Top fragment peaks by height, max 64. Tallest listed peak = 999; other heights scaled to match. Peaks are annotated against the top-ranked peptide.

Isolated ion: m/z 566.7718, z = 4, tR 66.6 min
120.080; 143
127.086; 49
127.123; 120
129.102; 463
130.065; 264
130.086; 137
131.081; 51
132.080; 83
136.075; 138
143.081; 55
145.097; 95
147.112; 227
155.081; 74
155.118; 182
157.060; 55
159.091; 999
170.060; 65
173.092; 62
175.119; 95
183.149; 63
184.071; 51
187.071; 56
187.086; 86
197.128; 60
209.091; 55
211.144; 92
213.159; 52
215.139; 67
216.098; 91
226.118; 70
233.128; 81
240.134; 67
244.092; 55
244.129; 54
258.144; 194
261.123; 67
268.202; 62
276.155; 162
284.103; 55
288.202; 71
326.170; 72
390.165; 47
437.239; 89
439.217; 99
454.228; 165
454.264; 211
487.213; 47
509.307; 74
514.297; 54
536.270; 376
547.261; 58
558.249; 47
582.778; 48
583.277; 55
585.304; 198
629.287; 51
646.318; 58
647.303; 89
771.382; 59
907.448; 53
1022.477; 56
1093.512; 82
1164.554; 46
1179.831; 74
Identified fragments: 127.123: a_1, 129.102: y_1-H2O, 130.086: y_1-NH3, 136.075: imm. Y, 143.081: internal-AA, 145.097: internal-TA-CO, 147.112: y_1, 155.081: internal-TA-H2O, 155.118: b_1, 159.091: imm. W, 173.092: internal-TA, 187.071: internal-GE, 216.098: internal-NT, 226.118: internal-QP, 233.128: internal-PY-CO, 244.129: internal-DK, 258.144: y_2-H2O, 261.123: internal-PY, 268.202: b_2, 276.155: y_2, 390.165: internal-PYE, 437.239: b_4-NH3, 439.217: y_3, 454.228: y_7++, 454.264: b_4, 487.213: internal-DDKQ, 536.270: y_4, 547.261: y_9++, 582.778: y_10++, 583.277: y_10++ 13C, 585.304: b_5, 646.318: y_5-H2O, 647.303: y_5-NH3, 771.382: b_6, 907.448: y_7, 1022.477: y_8, 1093.512: y_9, 1164.554: y_10
Call: (+26)-KLGEMWNNTAADDKQPYEK (90%)
Modified residues: an acetaldehyde adduct on the N-terminus | Calculated mass: 2263.0579 Da | Residues whose order the peaks leave open: G3-E4, N7-T9, D13-Q15

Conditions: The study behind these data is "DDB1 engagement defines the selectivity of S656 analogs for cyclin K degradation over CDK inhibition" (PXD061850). The sample under study is from Homo sapiens. Cleavage enzyme: trypsin. The spectra come from Q Exactive HF, and fragmentation was by HCD.